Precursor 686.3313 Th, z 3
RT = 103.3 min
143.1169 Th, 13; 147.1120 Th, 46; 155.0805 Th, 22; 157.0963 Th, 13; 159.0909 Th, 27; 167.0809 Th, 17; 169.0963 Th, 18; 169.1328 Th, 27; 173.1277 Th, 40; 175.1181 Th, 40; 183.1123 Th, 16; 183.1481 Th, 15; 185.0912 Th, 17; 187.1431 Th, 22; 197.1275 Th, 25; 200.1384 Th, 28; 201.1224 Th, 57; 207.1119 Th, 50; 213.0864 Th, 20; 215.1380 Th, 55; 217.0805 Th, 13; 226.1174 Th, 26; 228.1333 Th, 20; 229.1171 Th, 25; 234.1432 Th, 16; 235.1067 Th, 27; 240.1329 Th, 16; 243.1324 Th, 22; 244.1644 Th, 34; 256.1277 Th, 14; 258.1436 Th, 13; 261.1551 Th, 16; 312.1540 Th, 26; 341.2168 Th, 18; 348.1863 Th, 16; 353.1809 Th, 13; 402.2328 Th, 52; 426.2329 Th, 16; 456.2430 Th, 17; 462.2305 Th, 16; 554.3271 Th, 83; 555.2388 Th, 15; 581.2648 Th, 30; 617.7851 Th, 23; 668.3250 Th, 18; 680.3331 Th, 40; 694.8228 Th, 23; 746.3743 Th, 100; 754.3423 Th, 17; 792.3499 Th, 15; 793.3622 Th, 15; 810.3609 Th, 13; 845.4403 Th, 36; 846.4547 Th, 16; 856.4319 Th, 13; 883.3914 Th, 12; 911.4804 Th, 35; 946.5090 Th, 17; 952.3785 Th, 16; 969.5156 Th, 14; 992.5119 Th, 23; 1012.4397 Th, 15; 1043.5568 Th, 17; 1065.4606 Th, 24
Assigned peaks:
m/z 147.1120: y1 +K
m/z 261.1551: y2 +N
m/z 348.1863: y3 +S
m/z 462.2305: y4 +N
m/z 746.3743: y7 +GNL
m/z 845.4403: y8 +V
m/z 992.5119: y9 +F
m/z 200.1384: b2 +AK
m/z 792.3499: b8
m/z 952.3785: b9 +C(+57.02)
m/z 1065.4606: b10 +L
m/z 183.1123: b2-NH3
Suggested sequence: AKSEGDGFC(+57.02)LFVGNLNSNK (99%)
Modifications: carbamidomethylation on C9 | Molecular formula: C88H137N25O30S | Calculated monoisotopic mass: 2055.9684 Da | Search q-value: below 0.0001 | Precursor neutral mass: 2055.972 Da | Stretches of unproven order: A1-K2, S3-F8, G13-L15

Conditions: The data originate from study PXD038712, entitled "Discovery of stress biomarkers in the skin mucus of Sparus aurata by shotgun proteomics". Sample origin: Sparus aurata. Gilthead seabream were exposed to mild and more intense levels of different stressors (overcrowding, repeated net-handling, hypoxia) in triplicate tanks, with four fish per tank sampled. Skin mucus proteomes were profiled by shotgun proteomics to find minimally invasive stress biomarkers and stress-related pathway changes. Conditions of this sample: material: skin mucus; treatment: hypoxia. The protein sample was treated with trypsin for digestion. Analysis was carried out on Q Exactive.